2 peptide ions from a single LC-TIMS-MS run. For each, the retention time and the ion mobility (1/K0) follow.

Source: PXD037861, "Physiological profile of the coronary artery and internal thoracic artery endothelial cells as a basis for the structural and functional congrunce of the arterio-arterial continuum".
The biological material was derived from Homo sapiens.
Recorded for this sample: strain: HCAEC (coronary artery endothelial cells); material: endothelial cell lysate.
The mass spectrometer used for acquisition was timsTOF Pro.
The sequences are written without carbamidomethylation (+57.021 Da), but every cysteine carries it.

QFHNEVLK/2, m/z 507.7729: 10.1 min, 1/K0 0.889
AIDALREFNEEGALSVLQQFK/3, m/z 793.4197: 41.3 min, 1/K0 1.072